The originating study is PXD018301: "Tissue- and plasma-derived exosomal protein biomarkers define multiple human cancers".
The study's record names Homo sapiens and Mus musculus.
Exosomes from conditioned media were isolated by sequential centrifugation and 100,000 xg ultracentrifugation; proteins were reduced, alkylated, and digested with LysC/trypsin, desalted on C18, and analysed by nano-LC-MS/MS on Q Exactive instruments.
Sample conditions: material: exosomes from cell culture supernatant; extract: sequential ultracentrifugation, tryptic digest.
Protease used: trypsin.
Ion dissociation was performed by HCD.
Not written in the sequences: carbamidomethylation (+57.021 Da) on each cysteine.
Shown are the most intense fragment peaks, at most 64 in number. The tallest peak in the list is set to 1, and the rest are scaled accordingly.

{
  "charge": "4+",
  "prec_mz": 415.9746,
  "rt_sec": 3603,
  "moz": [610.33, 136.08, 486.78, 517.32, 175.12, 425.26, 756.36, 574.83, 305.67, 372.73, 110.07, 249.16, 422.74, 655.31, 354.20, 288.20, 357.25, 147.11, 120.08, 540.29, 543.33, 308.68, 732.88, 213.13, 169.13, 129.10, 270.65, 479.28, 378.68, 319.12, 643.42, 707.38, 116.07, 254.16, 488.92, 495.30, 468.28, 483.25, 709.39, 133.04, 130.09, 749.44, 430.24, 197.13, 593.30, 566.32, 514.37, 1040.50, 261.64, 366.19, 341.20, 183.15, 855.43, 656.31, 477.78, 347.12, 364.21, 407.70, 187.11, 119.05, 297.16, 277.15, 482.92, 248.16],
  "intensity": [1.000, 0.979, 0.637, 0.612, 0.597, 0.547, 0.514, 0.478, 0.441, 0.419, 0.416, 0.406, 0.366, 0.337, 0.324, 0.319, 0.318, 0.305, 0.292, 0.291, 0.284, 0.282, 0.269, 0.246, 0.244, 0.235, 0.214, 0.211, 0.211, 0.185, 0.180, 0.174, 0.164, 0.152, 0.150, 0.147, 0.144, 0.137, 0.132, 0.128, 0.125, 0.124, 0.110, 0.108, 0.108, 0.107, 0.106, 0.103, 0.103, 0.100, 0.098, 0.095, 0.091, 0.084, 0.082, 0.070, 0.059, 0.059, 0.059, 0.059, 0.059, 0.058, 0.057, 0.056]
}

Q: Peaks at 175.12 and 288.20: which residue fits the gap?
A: The peaks are 113.08 apart, matching leucine or isoleucine (L/I) with residue mass 113.08.

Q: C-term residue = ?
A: Arginine (R)

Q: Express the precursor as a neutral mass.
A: By the relation M = (m/z − 1.00728) × 4, M is 1659.869 Da.

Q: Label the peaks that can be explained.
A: Imm-H 110.07; a2 169.13; y1 175.12; b2 197.13; y3^2 213.13; y4-H2O^2 261.64; y4^2 270.65; y2 288.20; y6^2 378.68; y3 425.26; y12^3 488.92; int. PRLQ 495.30; y4 540.29; int. PRLQD 610.33; y5 655.31; int. PPRLQD 707.38; y12^2 732.88; y6 756.36; y7 855.43

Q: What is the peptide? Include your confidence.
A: VPPRLQDVTDDHIR
Match confidence: secure

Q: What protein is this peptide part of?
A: Flavin reductase (NADPH) (Blvrb, Q923D2, Mus musculus), residues 121 to 134.

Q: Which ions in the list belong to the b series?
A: b2.